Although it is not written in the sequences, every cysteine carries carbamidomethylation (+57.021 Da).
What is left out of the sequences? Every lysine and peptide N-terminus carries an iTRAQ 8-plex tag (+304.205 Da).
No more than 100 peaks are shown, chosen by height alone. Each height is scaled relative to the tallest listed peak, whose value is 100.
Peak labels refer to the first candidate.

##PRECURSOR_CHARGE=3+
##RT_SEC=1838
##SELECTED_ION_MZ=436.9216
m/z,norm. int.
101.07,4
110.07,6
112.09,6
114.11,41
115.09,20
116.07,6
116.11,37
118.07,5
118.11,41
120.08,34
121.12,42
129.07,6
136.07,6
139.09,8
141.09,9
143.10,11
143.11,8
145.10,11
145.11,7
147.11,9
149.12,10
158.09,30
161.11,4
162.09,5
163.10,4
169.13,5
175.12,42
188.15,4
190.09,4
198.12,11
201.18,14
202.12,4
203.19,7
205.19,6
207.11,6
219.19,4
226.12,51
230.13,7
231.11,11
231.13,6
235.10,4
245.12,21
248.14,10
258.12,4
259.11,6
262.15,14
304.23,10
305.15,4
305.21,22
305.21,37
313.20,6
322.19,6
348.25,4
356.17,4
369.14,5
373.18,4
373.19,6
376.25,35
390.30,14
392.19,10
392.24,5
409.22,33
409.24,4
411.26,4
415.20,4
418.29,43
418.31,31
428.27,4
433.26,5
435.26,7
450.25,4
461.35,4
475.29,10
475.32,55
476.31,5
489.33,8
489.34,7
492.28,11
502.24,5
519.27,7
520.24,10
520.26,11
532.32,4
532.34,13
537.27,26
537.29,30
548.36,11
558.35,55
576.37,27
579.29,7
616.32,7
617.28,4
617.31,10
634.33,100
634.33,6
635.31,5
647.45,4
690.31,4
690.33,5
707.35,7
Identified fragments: 175.12 (y1 +R) | 262.15 (y2 +S) | 409.22 (y3 +F) | 537.29 (y4 +Q) | 634.33 (y5 +P) | 475.32 (b2 +LG) | 576.37 (b3 +T) | 158.09 (y1-17) | 245.12 (y2-17) | 392.19 (y3-17) | 519.27 (y4-18) | 520.26 (y4-17) | 616.32 (y5-18) | 617.31 (y5-17) | 558.35 (b3-18) | 390.30 (a1) | 548.36 (a3) | 101.07 (imm Q) | 112.09 (imm R-17) | 305.21 (cleaved tag) | 114.11 (tag reporter) | 116.11 (tag reporter) | 118.11 (tag reporter) | 121.12 (tag reporter)
Top hit: LGTVPQFSR (confident, 99%)
PTMs: only the fixed ones | Precursor mass error: -5.7 ppm | Backbone bonds with an ion: 7 of 8 | From protein: Heparan sulfate proteoglycan 2 (HSPG2, A0ABI8AJ26) | Protein positions: 184-192

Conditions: Sampled organism(s): Felis catus. The sample: time: 7 days post-infection. enzyme=trypsin. Source instrument: TripleTOF 5600.